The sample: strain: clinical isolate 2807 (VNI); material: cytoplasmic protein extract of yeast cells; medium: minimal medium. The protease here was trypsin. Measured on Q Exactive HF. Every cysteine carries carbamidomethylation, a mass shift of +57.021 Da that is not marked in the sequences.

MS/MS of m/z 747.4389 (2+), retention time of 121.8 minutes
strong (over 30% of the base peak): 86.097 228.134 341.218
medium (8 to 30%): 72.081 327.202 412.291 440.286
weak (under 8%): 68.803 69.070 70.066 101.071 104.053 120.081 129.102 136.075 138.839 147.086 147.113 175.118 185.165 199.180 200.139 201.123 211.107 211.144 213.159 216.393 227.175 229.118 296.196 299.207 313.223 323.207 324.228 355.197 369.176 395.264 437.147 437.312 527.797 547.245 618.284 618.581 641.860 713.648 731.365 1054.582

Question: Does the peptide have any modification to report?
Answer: Modifications to report: none.

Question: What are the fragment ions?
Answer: {"y1+": 175.118, "y4+": 547.245, "y5+": 618.284, "y6+": 731.365, "y9+": 1054.582, "y9++": 527.797, "b2+": 228.134, "b3+": 341.218, "b4+": 440.286, "b2-NH3+": 211.107, "b3-H2O+": 323.207, "a2+": 200.139, "a3+": 313.223, "a4+": 412.291, "internal-LV-CO": 185.165, "internal-LL-CO": 199.180, "internal-PL": 211.144, "internal-LV": 213.159, "internal-LL": 227.175, "internal-PLL": 324.228, "internal-NLV": 327.202, "internal-PLLL": 437.312, "immonium P": 70.066, "immonium V": 72.081, "immonium L/I": 86.097, "immonium Q": 101.071}

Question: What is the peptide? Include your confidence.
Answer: {"INLVPLLLAEQDR": 0.99}

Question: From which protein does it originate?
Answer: NADH dehydrogenase [ubiquinone] 1 alpha subcomplex subunit 13 (CNAG_04378, J9VWW0), residues 68 to 80.

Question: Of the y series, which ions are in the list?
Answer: y1, y4, y5, y6 and y9.

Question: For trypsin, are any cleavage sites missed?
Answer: It has none.